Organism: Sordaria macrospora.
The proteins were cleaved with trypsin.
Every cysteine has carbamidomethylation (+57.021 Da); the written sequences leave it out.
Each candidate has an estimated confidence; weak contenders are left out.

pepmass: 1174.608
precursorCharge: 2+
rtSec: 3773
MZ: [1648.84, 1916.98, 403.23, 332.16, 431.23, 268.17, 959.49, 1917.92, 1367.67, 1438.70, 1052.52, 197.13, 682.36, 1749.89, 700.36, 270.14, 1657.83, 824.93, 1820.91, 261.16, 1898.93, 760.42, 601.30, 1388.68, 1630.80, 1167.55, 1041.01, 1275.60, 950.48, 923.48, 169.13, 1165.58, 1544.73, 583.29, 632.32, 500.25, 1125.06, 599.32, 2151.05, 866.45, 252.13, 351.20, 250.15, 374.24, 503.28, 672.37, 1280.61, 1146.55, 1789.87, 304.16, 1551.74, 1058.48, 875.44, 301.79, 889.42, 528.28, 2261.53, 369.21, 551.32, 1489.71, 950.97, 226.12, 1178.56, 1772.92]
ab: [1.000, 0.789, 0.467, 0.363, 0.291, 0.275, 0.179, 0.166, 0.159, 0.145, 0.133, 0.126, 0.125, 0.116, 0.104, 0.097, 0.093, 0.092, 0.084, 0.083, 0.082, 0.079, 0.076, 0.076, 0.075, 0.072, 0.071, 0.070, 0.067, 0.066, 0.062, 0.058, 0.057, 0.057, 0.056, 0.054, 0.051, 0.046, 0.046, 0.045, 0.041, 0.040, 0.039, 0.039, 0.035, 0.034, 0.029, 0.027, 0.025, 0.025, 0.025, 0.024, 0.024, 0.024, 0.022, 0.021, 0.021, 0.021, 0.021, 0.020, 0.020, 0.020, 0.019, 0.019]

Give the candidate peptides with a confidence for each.
#1 VPAYPATPIASLDEYKEEINK: 0.99

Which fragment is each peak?
169.13  a2
197.13  b2
250.15  b3-H2O
252.13  int. PAT-H2O
261.16  y2
268.17  b3
270.14  int. PAT
332.16  int. PAY
369.21  int. PIAS
374.24  y3
403.23  a4
431.23  b4
503.28  y4
528.28  b5
551.32  int. PATPIA
599.32  b6
601.30  int. PAYPAT
632.32  y5
672.37  a7
682.36  b7-H2O
700.36  b7
760.42  y6
824.93  y14^2+
866.45  y15-H2O^2+
875.44  y15^2+
923.48  y7
950.48  y17-H2O^2+
950.97  y17-NH3^2+
959.49  y17^2+
1041.01  y18^2+
1052.52  y8
1125.06  y20^2+
1165.58  parent-H2O^2+
1167.55  y9
1367.67  y11
1438.70  y12
1648.84  y14
1749.89  y15
1820.91  y16

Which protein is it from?
methionine--tRNA ligase (SMACR_05195, A0A8S8ZUZ7), residues 450 to 470.

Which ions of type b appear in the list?
b2, b3, b4, b5, b6 and b7.

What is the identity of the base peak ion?
The annotation at m/z 1648.84 is y14, which stands for the last 14 residues (PIASLDEYKEEINK), charge 1+.